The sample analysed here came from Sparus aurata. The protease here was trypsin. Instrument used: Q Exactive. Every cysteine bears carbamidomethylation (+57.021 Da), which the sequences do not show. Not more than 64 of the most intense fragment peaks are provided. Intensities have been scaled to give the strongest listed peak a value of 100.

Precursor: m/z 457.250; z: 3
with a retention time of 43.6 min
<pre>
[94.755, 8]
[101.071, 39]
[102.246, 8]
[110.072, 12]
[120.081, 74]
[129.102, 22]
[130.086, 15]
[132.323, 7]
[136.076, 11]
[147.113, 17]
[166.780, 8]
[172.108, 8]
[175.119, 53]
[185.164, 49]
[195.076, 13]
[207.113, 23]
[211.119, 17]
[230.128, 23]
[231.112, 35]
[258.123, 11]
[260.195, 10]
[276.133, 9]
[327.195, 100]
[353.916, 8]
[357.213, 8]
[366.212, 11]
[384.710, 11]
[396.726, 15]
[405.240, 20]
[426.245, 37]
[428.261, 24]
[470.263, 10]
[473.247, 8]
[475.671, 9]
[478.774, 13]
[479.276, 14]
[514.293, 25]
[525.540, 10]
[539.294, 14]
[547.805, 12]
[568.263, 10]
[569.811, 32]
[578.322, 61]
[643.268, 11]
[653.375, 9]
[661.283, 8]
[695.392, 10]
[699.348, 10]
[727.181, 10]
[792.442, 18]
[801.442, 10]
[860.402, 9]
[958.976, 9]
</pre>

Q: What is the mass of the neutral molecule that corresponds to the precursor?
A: From (m/z − 1.00728) × 3 we get 1368.728 Da.

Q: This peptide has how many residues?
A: A total of 12 residues.

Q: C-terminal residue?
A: Arginine [R].

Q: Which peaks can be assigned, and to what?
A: a1 (101.07), imm F (120.08), y1 (175.12), b2-18 (258.12), b2 (276.13), y6^2 (327.20), y7^2 (384.71), y4 (426.25), y10-17^2 (539.29), y10^2 (547.81), b6-18 (699.35)

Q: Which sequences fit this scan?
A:
1) QFQVVDARPPGR 99%

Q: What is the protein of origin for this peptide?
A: Sulfurtransferase (LOC115586021, A0A671WCE7), residues 172 to 183.